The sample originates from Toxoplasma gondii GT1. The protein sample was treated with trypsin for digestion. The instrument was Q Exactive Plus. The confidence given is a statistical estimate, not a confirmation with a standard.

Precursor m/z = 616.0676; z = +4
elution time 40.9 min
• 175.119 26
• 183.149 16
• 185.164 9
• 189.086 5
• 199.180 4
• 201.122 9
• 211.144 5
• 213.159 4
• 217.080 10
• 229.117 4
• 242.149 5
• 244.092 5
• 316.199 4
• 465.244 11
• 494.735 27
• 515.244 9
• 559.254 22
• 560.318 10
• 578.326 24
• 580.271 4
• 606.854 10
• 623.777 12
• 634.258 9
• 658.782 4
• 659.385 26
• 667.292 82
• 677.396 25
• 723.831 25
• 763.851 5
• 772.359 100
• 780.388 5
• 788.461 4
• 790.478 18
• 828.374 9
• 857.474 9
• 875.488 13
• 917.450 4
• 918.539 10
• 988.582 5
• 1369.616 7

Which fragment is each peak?
175.119 (y1) | 183.149 (PL-CO internal) | 185.164 (IV-CO internal) | 189.086 (SE-CO internal) | 201.122 (a2) | 211.144 (PL internal) | 213.159 (IV internal) | 217.080 (SE internal) | 229.117 (b2) | 242.149 (LQ internal) | 465.244 (b4) | 494.735 (y8^2) | 515.244 (y13^3) | 559.254 (y9^2) | 560.318 (b5-H2O) | 578.326 (b5) | 623.777 (y10^2) | 634.258 (y5) | 658.782 (y11-NH3^2) | 659.385 (b6-H2O) | 667.292 (y11^2) | 677.396 (b6) | 723.831 (y12^2) | 763.851 (y13-NH3^2) | 772.359 (y13^2) | 790.478 (b7) | 918.539 (b8)

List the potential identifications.
EVVHIVLQPLSEEPTRPC(+57.02)SDR
Assignment confidence: 0.99

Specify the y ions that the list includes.
y1, y5, y8, y9, y10, y11, y12 and y13.

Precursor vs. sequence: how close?
The computed m/z is 616.0681; the error is therefore -0.7 ppm.